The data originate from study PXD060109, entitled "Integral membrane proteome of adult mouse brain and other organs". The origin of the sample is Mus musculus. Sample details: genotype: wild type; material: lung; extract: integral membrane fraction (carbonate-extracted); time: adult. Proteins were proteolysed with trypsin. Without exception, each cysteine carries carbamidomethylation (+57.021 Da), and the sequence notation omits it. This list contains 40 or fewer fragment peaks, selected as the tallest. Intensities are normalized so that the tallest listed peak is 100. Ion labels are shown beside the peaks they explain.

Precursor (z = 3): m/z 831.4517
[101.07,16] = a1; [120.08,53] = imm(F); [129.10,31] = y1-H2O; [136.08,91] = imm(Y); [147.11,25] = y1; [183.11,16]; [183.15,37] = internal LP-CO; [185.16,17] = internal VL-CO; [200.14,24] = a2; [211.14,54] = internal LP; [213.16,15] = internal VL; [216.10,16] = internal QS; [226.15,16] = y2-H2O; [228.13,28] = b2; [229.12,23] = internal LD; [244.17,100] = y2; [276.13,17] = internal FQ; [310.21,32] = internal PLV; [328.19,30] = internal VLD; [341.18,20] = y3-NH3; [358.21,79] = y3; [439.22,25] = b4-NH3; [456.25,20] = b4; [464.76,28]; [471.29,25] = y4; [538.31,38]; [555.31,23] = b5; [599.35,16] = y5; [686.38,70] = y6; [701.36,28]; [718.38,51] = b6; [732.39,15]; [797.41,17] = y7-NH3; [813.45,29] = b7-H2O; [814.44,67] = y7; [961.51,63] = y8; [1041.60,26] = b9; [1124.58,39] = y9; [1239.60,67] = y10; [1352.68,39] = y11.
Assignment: QVLDVYLPLVIDYFQSQINPK
How sure: very high
Modified residues: none; Molecular formula: C118H182N26O33; Precursor error: -1.2 ppm; Bond coverage: 16 of 20; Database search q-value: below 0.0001; Source protein: Pulmonary surfactant-associated protein B (Sftpb, P50405); Location: 113-133; Observed mass: 2491.333 Da; Stretches of unproven order: Q1-V2, L3-D4, L7-L9